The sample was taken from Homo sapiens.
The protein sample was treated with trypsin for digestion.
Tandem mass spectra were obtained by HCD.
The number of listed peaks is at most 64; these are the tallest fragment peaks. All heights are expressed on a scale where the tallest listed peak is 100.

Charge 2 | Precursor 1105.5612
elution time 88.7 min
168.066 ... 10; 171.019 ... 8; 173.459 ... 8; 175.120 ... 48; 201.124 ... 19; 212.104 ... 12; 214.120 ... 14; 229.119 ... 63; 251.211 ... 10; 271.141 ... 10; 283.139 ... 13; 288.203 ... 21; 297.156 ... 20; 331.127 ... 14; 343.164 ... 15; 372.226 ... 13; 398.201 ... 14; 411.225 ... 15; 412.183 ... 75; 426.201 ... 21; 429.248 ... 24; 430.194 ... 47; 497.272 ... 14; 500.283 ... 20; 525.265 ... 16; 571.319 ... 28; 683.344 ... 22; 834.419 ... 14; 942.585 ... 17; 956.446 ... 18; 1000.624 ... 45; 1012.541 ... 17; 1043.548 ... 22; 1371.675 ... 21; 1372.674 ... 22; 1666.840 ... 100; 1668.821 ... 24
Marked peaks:
* 372.226 = y_4
* 429.248 = y_5
* 500.283 = y_6
* 571.319 = y_7
* 1012.541 = y_11
* 1666.840 = y_18
* 229.119 = b_2
* 343.164 = b_3
* 430.194 = b_4
* 412.183 = b_4-H2O
* 525.265 = b_5-H2O
* 201.124 = a_2
* 214.120 = internal-NV
* 283.139 = internal-GPAG
* 297.156 = internal-PAAG
* 331.127 = internal-ENS
* 426.201 = internal-PAAGE
Call: VENSIPAAGETQNVEVAAGPAGK isolated at M+1 (confidence 0.90)
Formula: C93H153N27O35; Matched intensity: 58%; Backbone bonds with an ion: 9 of 22; Protein match: Spliceosome associated factor 3, U4/U6 recycling protein (SART3, Q15020)